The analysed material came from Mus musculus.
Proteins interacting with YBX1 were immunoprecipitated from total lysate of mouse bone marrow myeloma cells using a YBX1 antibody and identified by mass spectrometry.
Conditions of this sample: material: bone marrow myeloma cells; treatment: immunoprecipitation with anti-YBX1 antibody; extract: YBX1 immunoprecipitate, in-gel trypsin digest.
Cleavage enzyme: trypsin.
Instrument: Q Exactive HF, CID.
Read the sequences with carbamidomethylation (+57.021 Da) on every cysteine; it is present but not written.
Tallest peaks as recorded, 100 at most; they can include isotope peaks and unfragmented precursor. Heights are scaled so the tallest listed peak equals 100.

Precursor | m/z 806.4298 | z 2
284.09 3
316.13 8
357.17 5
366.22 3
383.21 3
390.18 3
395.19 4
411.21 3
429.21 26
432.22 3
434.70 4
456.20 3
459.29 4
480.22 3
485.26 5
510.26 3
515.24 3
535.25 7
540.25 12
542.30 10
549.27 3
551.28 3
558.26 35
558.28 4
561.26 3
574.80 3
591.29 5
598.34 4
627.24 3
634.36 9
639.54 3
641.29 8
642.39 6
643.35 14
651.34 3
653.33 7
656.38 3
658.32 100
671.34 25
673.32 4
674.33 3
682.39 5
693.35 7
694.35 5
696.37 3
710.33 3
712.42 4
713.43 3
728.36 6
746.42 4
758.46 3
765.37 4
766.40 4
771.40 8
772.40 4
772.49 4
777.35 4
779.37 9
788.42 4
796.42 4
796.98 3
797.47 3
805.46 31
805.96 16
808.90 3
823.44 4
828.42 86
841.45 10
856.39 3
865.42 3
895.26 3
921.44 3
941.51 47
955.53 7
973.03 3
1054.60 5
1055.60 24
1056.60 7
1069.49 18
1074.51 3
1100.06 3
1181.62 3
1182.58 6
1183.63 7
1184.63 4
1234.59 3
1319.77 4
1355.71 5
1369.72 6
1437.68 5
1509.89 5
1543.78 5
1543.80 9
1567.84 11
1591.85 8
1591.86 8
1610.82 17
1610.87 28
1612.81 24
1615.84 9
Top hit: EIWELIGIPEEQR (confidence 0.99)
PTMs: none; Molecular formula: C73H114N18O23; Calculated monoisotopic mass: 1610.8304 Da; Mass error: +9.1 ppm; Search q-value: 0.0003; Measured neutral mass: 1610.845 Da
Peak assignments: internal-WE 316.13, b3-H2O 411.21, b3 429.21, y3 432.22, b4-H2O 540.25, internal-IWEL 542.30, b4 558.26, y4 561.26, y5-NH3 641.29, a5 643.35, b5-H2O 653.33, y5 658.32, b5 671.34, b6-H2O 766.40, y6 771.40, b7-H2O 823.44, y7 828.42, b7 841.45, y8 941.51, y9 1054.60, y10 1183.63, y10 isotope 1184.63, y11 1369.72